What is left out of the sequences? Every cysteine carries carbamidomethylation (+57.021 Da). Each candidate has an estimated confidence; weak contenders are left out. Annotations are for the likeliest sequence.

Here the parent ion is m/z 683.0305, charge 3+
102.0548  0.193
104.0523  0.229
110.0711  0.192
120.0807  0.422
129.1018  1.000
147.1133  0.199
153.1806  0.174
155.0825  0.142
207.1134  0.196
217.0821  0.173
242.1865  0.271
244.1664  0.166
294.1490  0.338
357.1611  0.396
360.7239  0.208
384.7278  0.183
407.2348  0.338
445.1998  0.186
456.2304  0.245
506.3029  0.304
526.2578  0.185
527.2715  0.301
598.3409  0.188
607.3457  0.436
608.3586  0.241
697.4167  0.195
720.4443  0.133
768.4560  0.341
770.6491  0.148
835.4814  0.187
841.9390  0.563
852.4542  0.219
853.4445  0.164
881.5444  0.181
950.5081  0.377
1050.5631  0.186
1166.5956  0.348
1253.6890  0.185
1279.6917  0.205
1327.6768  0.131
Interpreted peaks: 102.0548: Imm-E; 104.0523: Imm-M; 129.1018: y1-H2O; 147.1133: y1; 242.1865: b2; 294.1490: y2; 357.1611: internal PMQ; 360.7239: y6++; 384.7278: b7++; 407.2348: y3; 456.2304: internal PMQV; 506.3029: y4; 527.2715: internal PMQVA; 598.3409: b5; 607.3457: y5; 697.4167: b6; 720.4443: y6; 768.4560: b7; 881.5444: b8; 950.5081: y8; 1327.6768: b12
Candidate: LKPMQVALSEDDLTVLM(+15.99)K
Estimated confidence: 99%
Modifications: oxidation on M17
Precursor error: -2.2 ppm
Matched intensity: 59%
Cleavages seen: 12 of 17
Protein: Intermembrane lipid transfer protein VPS13C (VPS13C, Q709C8)
Residues: 1863-1880
Species: Homo sapiens
Observed mass: 2046.070 Da
Order not shown by the fragments: L1-K2, P3-Q5, S9-E10

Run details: Material from Homo sapiens was analysed. Enzyme: trypsin. Fragmentation was carried out by HCD.